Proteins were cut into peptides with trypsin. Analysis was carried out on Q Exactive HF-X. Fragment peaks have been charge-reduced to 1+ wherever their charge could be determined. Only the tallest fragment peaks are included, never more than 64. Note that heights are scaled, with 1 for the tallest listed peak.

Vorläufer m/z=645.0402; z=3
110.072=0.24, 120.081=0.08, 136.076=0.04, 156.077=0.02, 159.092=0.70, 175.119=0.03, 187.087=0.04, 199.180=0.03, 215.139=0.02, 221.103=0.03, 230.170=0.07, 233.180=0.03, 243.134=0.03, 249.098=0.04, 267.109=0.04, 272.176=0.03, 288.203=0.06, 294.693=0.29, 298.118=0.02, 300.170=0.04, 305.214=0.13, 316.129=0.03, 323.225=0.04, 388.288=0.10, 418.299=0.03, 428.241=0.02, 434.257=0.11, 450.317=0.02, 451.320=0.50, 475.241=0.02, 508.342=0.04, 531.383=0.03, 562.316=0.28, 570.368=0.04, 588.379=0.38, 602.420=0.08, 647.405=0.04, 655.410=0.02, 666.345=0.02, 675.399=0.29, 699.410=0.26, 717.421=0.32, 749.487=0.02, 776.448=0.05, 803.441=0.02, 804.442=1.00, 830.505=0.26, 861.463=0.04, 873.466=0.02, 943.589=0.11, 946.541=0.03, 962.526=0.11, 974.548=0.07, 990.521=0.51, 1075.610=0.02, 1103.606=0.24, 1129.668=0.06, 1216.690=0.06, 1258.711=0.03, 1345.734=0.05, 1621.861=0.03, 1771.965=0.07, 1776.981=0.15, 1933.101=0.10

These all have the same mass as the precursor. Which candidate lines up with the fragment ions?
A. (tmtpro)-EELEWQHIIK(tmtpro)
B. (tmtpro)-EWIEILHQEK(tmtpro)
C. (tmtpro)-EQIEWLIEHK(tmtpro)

Pick C, (tmtpro)-EQIEWLIEHK(tmtpro). b and y ions matched to peaks: 2 for A, 2 for B and 16 for C.

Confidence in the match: 99%
Fragment annotation:
  110.072 imm H
  159.092 imm W
  215.139 internal IE-CO
  243.134 internal IE
  249.098 internal EH-H2O
  267.109 internal EH
  272.176 internal WL-CO
  294.693 y2++
  298.118 internal EW-H2O
  300.170 internal WL
  305.214 intact tag
  316.129 internal EW
  434.257 b1
  451.320 y1
  562.316 b2
  570.368 y2-H2O
  588.379 y2
  647.405 a3
  675.399 b3
  699.410 y3-H2O
  717.421 y3
  776.448 a4
  804.442 b4
  830.505 y4
  943.589 y5
  962.526 a5
  990.521 b5
  1075.610 a6
  1103.606 b6
  1129.668 y6
  1216.690 b7
  1258.711 y7
  1345.734 b8
  1933.101 precursor